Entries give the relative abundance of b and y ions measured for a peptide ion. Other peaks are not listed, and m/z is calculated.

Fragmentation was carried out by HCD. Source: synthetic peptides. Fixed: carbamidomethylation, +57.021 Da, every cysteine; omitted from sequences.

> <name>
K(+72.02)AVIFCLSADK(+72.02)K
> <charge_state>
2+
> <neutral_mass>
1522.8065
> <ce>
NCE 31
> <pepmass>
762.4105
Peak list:
147.113 ... 2406 y(1)
272.160 ... 5635 b(2)
347.229 ... 4238 y(2)
371.229 ... 10000 b(3)
396.210 ... 392 b(6)(2+)
462.256 ... 726 y(3)
484.313 ... 626 b(4)
520.758 ... 317 y(8)(2+)
533.293 ... 1624 y(4)
620.325 ... 1908 y(5)
626.834 ... 485 y(10)(2+)
631.381 ... 480 b(5)
733.409 ... 1725 y(6)
791.412 ... 5845 b(6)
1252.661 ... 390 y(10)

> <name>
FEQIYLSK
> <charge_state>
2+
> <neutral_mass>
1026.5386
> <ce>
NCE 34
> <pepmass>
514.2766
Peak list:
147.113 ... 3677 y(1)
234.145 ... 10000 y(2)
277.118 ... 5293 b(2)
347.229 ... 5732 y(3)
405.177 ... 2405 b(3)
510.292 ... 9746 y(4)
623.376 ... 4888 y(5)
751.435 ... 7280 y(6)
880.477 ... 5269 y(7)

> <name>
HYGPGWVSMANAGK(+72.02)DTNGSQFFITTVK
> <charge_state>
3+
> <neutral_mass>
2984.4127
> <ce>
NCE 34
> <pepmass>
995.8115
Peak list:
147.113 ... 3459 y(1)
246.181 ... 2151 y(2)
301.130 ... 3577 b(2)
347.229 ... 3464 y(3)
349.656 ... 647 b(6)(2+)
358.151 ... 857 b(3)
399.190 ... 402 b(7)(2+)
442.706 ... 881 b(8)(2+)
448.277 ... 10000 y(4)
512.225 ... 1052 b(5)
561.361 ... 4651 y(5)
636.285 ... 1317 b(12)(2+)
698.305 ... 5063 b(6)
708.429 ... 3943 y(6)
797.373 ... 6436 b(7)
855.497 ... 3262 y(7)
884.405 ... 3069 b(8)
958.423 ... 370 b(18)(2+)
983.556 ... 2050 y(8)
1015.445 ... 3694 b(9)
1070.588 ... 2052 y(9)
1086.483 ... 4917 b(10)
1127.609 ... 5796 y(10)
1200.526 ... 3267 b(11)
1241.652 ... 3323 y(11)
1271.563 ... 3120 b(12)
1328.584 ... 3809 b(13)
1342.700 ... 2642 y(12)
1457.727 ... 4326 y(13)
1528.700 ... 1812 b(14)
1643.727 ... 862 b(15)
1657.843 ... 411 y(14)
1714.865 ... 1004 y(15)
1785.902 ... 352 y(16)

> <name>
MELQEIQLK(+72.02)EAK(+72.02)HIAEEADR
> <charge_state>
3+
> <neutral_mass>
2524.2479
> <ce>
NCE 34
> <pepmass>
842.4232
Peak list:
175.119 ... 4170 y(1)
181.095 ... 120 y(3)(2+)
261.090 ... 10000 b(2)
290.146 ... 351 y(2)
361.183 ... 1346 y(3)
374.174 ... 2164 b(3)
402.198 ... 209 y(7)(2+)
470.728 ... 568 y(8)(2+)
490.226 ... 1747 y(4)
502.233 ... 598 b(4)
570.786 ... 588 y(9)(2+)
606.304 ... 560 y(10)(2+)
619.268 ... 1571 y(5)
631.276 ... 808 b(5)
670.826 ... 747 y(11)(2+)
690.305 ... 6099 y(6)
744.360 ... 406 b(6)
770.884 ... 2063 y(12)(2+)
803.389 ... 3552 y(7)
827.426 ... 1831 y(13)(2+)
891.455 ... 1318 y(14)(2+)
940.448 ... 6260 y(8)
947.997 ... 1548 y(15)(2+)
1012.518 ... 1279 y(16)(2+)
1076.548 ... 435 y(17)(2+)
1133.090 ... 474 y(18)(2+)
1140.564 ... 2839 y(9)
1211.601 ... 3765 y(10)
1340.644 ... 4363 y(11)
1385.698 ... 164 b(11)
1540.760 ... 2720 y(12)
1653.844 ... 1476 y(13)
1781.903 ... 809 y(14)

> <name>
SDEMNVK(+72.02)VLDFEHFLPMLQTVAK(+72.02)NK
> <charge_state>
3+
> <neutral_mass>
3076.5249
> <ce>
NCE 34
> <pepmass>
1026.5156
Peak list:
131.081 ... 246 y(2)(2+)
147.113 ... 345 y(1)
203.066 ... 5635 b(2)
261.156 ... 2783 y(2)
332.109 ... 8105 b(3)
461.272 ... 3147 y(3)
463.149 ... 1209 b(4)
532.309 ... 4438 y(4)
577.192 ... 1216 b(5)
601.334 ... 319 y(10)(2+)
631.377 ... 1392 y(5)
676.261 ... 2197 b(6)
731.410 ... 81 y(12)(2+)
732.425 ... 1815 y(6)
799.940 ... 307 y(13)(2+)
860.484 ... 936 y(7)
864.461 ... 158 y(14)(2+)
876.377 ... 464 b(7)
937.995 ... 190 y(15)(2+)
973.568 ... 1141 y(8)
975.445 ... 224 b(8)
995.509 ... 273 y(16)(2+)
1052.051 ... 438 y(17)(2+)
1088.529 ... 1615 b(9)
1101.585 ... 456 y(18)(2+)
1104.608 ... 502 y(9)
1201.643 ... 10000 y(19)(2+)
1201.661 ... 10000 y(10)
1251.177 ... 391 y(20)(2+)
1308.199 ... 305 y(21)(2+)
1314.745 ... 1758 y(11)
1461.813 ... 1235 y(12)
1598.872 ... 729 y(13)
1727.915 ... 207 y(14)
1874.983 ... 163 y(15)

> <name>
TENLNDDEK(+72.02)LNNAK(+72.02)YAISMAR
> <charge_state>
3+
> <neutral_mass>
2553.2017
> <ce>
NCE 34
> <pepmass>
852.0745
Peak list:
175.119 ... 4326 y(1)
231.098 ... 2771 b(2)
246.156 ... 1476 y(2)
289.160 ... 589 y(5)(2+)
345.140 ... 2754 b(3)
377.197 ... 848 y(3)
406.210 ... 786 y(7)(2+)
458.225 ... 875 b(4)
464.229 ... 4651 y(4)
577.313 ... 3372 y(5)
648.350 ... 6069 y(6)
687.294 ... 484 b(6)
811.413 ... 10000 y(7)
812.430 ... 6523 y(13)(2+)
931.364 ... 514 b(8)
1011.529 ... 6133 y(8)
1082.566 ... 1918 y(9)
1196.609 ... 1925 y(10)
1244.564 ... 643 b(10)
1310.652 ... 1504 y(11)
1543.687 ... 517 b(13)

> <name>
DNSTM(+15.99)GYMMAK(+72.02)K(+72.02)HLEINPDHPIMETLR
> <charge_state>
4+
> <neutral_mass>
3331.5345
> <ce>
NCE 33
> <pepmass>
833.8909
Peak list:
175.119 ... 4854 y(1)
230.077 ... 10000 b(2)
288.203 ... 2242 y(2)
317.109 ... 3391 b(3)
389.251 ... 2500 y(3)
518.293 ... 2466 y(4)
565.192 ... 482 b(5)
622.214 ... 511 b(6)
850.096 ... 3835 y(20)(3+)
904.450 ... 1826 y(21)(3+)
923.457 ... 6699 y(22)(3+)
972.469 ... 1412 y(23)(3+)
1274.640 ... 670 y(20)(2+)